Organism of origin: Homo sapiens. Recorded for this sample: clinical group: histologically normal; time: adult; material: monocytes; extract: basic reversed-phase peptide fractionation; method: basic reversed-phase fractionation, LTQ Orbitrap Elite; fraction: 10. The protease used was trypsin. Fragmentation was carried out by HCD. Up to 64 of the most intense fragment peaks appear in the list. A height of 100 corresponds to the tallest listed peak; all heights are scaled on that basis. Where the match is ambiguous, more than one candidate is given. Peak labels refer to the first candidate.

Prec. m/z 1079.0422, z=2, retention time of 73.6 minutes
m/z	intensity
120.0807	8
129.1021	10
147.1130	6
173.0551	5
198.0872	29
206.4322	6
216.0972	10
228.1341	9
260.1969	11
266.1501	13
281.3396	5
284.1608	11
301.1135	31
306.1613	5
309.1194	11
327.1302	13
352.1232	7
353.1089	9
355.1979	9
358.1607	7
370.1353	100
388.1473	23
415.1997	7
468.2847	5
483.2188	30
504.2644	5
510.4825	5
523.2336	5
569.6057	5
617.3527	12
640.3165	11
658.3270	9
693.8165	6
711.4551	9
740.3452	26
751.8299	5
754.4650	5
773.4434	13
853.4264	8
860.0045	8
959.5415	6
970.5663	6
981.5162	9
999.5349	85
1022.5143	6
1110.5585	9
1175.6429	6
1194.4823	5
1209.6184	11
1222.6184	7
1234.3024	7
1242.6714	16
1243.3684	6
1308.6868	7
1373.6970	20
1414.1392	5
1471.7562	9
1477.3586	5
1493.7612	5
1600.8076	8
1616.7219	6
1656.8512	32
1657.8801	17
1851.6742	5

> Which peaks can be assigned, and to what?
ion	m/z
y1	147.1130
y2	260.1969
y4	504.2644
y5	617.3527
y7	773.4434
y9	999.5349
y12	1242.6714
y13	1373.6970
y16	1656.8512
b1	173.0551
b2	301.1135
b3	388.1473
y1-H2O	129.1021
y9-H2O	981.5162
b3-H2O	370.1353
b4-H2O	483.2188
internal QS-H2O	198.0872
internal QS	216.0972
internal PSV-H2O	266.1501
internal PSV	284.1608
internal LED	358.1607
internal PSVM	415.1997

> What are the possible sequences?
(+43.01)-EQSLPSVMGSVPEGVLEDIK - very strong, 99%